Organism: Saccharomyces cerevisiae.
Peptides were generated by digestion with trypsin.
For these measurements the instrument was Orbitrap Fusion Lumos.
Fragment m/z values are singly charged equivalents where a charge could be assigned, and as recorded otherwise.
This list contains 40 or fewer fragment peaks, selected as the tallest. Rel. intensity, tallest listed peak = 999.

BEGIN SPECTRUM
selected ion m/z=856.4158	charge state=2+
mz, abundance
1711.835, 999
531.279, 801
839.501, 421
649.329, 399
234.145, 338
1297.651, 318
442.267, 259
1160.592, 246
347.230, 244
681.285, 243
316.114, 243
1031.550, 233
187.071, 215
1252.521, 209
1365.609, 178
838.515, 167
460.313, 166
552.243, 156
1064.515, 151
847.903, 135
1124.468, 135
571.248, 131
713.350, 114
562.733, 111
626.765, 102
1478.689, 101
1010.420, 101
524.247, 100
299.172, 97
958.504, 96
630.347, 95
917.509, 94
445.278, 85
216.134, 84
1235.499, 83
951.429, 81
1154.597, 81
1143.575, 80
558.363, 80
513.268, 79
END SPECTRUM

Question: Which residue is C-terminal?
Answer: Lysine, written K.

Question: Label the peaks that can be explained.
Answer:
  234.145 y2
  347.230 y3
  460.313 y4
  917.509 y8
  1031.550 y9
  1160.592 y10
  1297.651 y11
  649.329 y11++
  187.071 b2
  316.114 b3
  552.243 b5
  681.285 b6
  1010.420 b9
  1124.468 b10
  562.733 b10++
  1252.521 b11
  626.765 b11++
  1365.609 b12
  1478.689 b13
  216.134 y2-H2O
  1143.575 y10-NH3
  1235.499 b11-NH3
  524.247 a5
  847.903 prec-NH3++
  1711.835 prec
  442.267 QLLS internal

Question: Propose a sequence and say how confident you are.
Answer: GEEVHENSQNQLLSK, 99%

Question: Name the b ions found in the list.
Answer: b2, b3, b5, b6, b9, b10, b11, b12 and b13.

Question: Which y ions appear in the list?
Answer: y2, y3, y4, y8, y9, y10 and y11.

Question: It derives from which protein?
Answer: DNA-directed RNA polymerase I subunit RPA190 (RPA190, P10964), residues 374 to 388.

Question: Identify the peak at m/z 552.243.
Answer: The peak at m/z 552.243 is b5: the first 5 residues (GEEVH), charge 1+.